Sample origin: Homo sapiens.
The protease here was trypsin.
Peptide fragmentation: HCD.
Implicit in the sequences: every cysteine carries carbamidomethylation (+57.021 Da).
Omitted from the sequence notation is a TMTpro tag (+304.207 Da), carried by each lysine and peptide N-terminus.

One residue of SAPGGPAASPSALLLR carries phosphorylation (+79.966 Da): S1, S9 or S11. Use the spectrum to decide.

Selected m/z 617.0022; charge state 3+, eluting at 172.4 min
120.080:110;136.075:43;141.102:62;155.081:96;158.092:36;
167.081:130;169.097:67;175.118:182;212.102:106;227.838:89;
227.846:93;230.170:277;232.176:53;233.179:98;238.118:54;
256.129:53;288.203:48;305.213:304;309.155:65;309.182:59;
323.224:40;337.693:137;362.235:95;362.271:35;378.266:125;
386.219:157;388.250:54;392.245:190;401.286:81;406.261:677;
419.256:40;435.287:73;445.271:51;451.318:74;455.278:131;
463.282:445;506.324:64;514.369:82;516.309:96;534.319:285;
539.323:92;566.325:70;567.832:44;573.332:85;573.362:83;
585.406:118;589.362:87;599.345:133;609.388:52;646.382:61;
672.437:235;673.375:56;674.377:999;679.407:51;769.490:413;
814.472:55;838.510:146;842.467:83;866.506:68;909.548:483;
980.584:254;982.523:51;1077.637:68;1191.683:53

Position of the modification: S9. Written out: SAPGGPAAS(ph)PSALLLR. The site that agrees with y6+ at 672.437 and y7+ at 769.490 is S9 and not S11. The site that agrees with b1+ at 392.245, b2+ at 463.282 and b5+ at 674.377 is S9 and not S1.

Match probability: 0.99
Annotation:
674.38	b5+
909.55	y9-H3PO4+
463.28	b2+
769.49	y7+
305.21	tag ion
980.58	y10-H3PO4+
672.44	y6+
392.25	b1+
175.12	y1+
838.51	y8-H3PO4+
599.35	b4-H2O+
455.28	y9-H3PO4++
585.41	y5+
212.10	internal PGG
155.08	internal PG
539.32	y11-H3PO4++
842.47	b7+
514.37	y4+
401.29	y3+
435.29	a2+
1077.64	y11-H3PO4+
169.10	internal AP
309.16	internal PGGP
141.10	internal AP-CO
646.38	a5+
814.47	a7+
238.12	internal PSA-H2O
256.13	internal PSA
1191.68	y13-H3PO4+
982.52	b9-H3PO4+
445.27	b2-H2O+
288.20	y2+
567.83	y12-H3PO4++
158.09	y1-NH3+